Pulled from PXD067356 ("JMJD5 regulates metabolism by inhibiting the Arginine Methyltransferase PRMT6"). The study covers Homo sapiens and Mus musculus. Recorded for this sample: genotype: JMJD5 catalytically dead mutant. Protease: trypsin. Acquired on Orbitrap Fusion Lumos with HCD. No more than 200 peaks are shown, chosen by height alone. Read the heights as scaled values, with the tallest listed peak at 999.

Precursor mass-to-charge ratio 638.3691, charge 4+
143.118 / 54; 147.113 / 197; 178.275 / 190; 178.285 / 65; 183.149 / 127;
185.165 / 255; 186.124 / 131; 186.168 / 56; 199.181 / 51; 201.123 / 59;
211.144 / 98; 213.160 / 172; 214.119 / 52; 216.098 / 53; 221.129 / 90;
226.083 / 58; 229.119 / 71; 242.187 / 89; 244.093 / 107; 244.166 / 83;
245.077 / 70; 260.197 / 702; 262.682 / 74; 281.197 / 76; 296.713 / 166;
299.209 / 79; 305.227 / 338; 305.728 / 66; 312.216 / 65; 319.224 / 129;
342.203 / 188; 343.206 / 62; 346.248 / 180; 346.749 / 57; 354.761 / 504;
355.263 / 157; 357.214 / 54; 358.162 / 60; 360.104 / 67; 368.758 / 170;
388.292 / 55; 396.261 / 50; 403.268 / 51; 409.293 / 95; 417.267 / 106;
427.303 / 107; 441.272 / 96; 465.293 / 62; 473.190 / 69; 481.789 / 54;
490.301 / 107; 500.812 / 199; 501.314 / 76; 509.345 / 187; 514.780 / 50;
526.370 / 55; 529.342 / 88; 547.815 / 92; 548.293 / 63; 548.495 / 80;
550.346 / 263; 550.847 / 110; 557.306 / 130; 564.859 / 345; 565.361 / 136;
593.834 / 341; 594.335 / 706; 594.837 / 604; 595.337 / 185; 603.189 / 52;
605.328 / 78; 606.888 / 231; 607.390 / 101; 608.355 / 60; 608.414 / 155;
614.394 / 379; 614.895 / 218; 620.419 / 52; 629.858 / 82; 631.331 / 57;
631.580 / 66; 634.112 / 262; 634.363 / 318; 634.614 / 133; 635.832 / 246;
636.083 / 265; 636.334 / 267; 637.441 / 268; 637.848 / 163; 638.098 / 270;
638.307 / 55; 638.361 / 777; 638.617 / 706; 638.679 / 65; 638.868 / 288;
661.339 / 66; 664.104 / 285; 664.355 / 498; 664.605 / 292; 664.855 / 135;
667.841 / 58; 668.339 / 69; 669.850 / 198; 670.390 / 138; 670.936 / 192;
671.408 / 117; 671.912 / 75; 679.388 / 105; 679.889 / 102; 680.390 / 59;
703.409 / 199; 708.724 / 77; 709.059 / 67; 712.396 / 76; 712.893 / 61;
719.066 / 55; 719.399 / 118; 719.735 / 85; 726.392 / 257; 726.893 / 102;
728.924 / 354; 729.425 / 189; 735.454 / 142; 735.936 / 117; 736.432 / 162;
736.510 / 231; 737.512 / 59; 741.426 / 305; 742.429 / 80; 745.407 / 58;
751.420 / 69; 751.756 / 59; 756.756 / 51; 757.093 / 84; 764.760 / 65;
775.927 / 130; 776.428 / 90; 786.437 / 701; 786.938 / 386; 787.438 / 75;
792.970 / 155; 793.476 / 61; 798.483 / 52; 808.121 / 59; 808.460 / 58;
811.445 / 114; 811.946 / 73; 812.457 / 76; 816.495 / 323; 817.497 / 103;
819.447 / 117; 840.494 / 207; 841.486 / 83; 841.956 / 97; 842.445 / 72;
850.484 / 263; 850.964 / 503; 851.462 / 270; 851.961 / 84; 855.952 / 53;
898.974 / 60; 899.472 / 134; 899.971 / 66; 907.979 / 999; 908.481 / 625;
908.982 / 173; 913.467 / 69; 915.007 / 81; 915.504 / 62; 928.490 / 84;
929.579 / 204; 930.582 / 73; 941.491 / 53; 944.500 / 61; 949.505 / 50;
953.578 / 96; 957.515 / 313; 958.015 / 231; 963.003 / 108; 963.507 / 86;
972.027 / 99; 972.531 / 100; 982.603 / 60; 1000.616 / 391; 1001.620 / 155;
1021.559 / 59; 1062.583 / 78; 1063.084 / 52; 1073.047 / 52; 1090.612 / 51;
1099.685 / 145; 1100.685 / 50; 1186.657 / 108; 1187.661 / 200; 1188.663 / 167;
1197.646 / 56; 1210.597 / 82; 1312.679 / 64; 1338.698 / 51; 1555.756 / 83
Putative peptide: KGKLPIVNEDDELVAIIARTDLK, secure, 99%
Mods: none
Chemical formula: C113H196N30O36
Precursor error: +1.7 ppm
Explained intensity: 48%
Bonds covered: 18 of 22
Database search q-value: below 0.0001
Protein's organism: Homo sapiens
Observed mass: 2549.447 Da
Residues the ladder does not order: K3-L4, A18-D21
Assigned peaks: 147.113: y1; 260.197: y2; 703.409: y6; 816.495: y7; 929.579: y8; 465.293: y8^2; 1000.616: y9; 500.812: y9^2; 1099.685: y10; 550.346: y10^2; 606.888: y11^2; 671.408: y12^2; 728.924: y13^2; 786.437: y14^2; 850.964: y15^2; 907.979: y16^2; 957.515: y17^2; 1062.583: y19^2; 708.724: y19^3; 808.121: y22^3; 186.124: b2; 427.303: b4; 262.682: b5^2; 319.224: b6^2; 736.510: b7; 368.758: b7^2; 490.301: b9^2; 547.815: b10^2; 605.328: b11^2; 1338.698: b12; 669.850: b12^2; 726.392: b13^2; 775.927: b14^2; 811.445: b15^2; 242.187: y2-H2O; 357.214: y3-H2O; 798.483: y7-H2O; 982.603: y9-H2O; 841.956: y15-H2O^2; 842.445: y15-NH3^2; 898.974: y16-H2O^2; 899.472: y16-NH3^2; 409.293: b4-H2O; 620.419: b6-NH3; 417.267: b8-NH3^2; 481.789: b9-NH3^2; 661.339: b12-NH3^2; 634.112: prec-NH3^4; 183.149: internal-LP-CO; 185.165: internal-IV-CO; 201.123: internal-DL-CO; 211.144: internal-LP; 213.160: internal-IV; 214.119: internal-VN; 216.098: internal-NE-CO; 226.083: internal-NE-H2O; 229.119: internal-DL; 244.093: internal-NE; 245.077: internal-ED; 299.209: internal-GKL; 342.203: internal-ELV; 358.162: internal-DEL; 360.104: internal-EDD; 396.261: internal-GKLP; 473.190: internal-DDEL; 186.168: internal-IV-CO isotope; 343.206: internal-ELV isotope; 501.314: y9^2 isotope; 550.847: y10^2 isotope; 607.390: y11^2 isotope; 634.363: prec-NH3^4 isotope; 634.614: prec-NH3^4 2nd isotope; 671.912: y12^2 isotope; 709.059: y19^3 isotope; 726.893: b13^2 isotope; 729.425: y13^2 isotope; 737.512: b7 isotope; 776.428: b14^2 isotope; 786.938: y14^2 isotope; 787.438: y14^2 2nd isotope; 808.460: y22^3 isotope; 811.946: b15^2 isotope; 817.497: y7 isotope; 851.462: y15^2 isotope; 851.961: y15^2 2nd isotope; 899.971: y16-NH3^2 isotope; 908.481: y16^2 isotope; 908.982: y16^2 2nd isotope; 930.582: y8 isotope; 958.015: y17^2 isotope; 1001.620: y9 isotope; 1063.084: y19^2 isotope; 1100.685: y10 isotope